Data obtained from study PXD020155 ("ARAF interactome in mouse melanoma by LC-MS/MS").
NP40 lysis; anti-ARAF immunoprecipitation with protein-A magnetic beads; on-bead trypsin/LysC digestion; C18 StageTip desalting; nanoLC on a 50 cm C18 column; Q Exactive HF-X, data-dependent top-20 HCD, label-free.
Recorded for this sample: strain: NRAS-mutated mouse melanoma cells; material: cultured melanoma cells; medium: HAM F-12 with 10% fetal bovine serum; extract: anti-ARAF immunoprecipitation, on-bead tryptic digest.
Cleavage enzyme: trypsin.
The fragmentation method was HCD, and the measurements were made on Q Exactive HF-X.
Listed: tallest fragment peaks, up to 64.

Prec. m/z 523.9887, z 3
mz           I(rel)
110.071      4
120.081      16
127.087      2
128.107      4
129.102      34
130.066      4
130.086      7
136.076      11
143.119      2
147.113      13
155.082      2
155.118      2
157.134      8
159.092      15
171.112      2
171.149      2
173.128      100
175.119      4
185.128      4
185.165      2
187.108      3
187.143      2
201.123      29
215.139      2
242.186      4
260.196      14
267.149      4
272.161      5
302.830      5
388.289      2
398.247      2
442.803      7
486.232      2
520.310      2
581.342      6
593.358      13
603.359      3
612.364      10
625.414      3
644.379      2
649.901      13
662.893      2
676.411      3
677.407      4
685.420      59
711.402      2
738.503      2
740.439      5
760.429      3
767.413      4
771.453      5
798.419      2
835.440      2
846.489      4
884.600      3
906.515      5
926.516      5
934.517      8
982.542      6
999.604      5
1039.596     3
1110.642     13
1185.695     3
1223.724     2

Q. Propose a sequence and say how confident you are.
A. TVALWDLRNLKLK
Chance of being right: 99%

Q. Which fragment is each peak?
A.
129.102 y1-18
130.086 y1-17
143.119 internal-VA-28
147.113 y1
157.134 internal-AL-28
159.092 immonium W
171.112 internal-VA
173.128 a2
185.128 internal-AL
201.123 b2
242.186 y2-18
260.196 y2
272.161 b3
388.289 y3
442.803 y7^2
486.232 internal-ALWD
593.358 y9^2
649.901 y10^2
676.411 y11-18^2
685.420 y11^2
884.600 y7
1185.695 y9

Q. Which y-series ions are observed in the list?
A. y1, y2, y3, y7, y9, y10 and y11.

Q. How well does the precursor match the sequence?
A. Theoretical m/z = 523.9874, thus error = +2.6 ppm.

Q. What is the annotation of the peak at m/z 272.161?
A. m/z 272.161, ion b3, the first 3 residues (TVA), charge 1+.

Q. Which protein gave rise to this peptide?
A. Histone-binding protein RBBP4 (Rbbp4, Q60972), residues 297 to 309 (shared; other genes: 1).